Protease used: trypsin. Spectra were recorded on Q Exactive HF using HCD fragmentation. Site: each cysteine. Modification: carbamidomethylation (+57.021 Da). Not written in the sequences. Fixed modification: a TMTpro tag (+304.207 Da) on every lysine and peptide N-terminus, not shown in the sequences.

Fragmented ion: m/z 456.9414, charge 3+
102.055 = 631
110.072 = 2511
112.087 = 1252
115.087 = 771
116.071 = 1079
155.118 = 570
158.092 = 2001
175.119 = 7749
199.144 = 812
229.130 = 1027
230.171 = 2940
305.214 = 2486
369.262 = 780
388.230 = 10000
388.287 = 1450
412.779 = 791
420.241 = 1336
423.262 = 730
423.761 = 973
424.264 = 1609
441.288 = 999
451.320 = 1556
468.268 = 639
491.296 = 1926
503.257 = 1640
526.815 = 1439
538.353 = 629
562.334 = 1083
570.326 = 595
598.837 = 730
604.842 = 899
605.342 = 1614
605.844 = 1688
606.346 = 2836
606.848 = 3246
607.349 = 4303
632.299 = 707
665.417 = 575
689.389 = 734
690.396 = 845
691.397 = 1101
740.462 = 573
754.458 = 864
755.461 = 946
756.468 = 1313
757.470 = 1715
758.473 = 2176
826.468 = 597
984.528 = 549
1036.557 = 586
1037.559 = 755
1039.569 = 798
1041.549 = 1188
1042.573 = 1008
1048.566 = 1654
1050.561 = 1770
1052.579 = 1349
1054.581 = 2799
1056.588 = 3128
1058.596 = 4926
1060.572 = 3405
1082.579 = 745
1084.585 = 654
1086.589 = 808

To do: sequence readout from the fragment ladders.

The precursor ion (m/z 456.9414, charge 3+) has a neutral mass of 1367.802 Da.

y ions in order from the C-terminus, measured from water plus a proton (19.018):
y1 175.119: +156.101 = R
y(n) 388.230: +213.111 = maybe G + R, or N + V; order not shown
y(n) 503.257: +115.027 = D
y(n) 632.299: +129.042 = E
Delta mass, final y ion to intact peptide (MH+): 736.51 = K(+304.21) with the terminal +304.21

Reading, N- to C-terminus: KED(213.111 Da)R (unresolved stretches are given as masses).

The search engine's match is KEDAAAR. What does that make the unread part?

- AAA: calculated 213.111, observed 213.111
Total: 1367.802 Da calculated, 1367.802 Da from the precursor.

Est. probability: 0.99
Annotated peaks: 102.055: E immonium; 112.087: R-NH3 immonium; 158.092: y(1)-NH3+; 175.119: y(1)+; 229.130: y(2)-NH3+; 305.214: intact tag; 369.262: b(1)++; 388.230: y(4)+; 491.296: b(3)++; 503.257: y(5)+; 526.815: b(4)++; 562.334: b(5)++; 632.299: y(6)+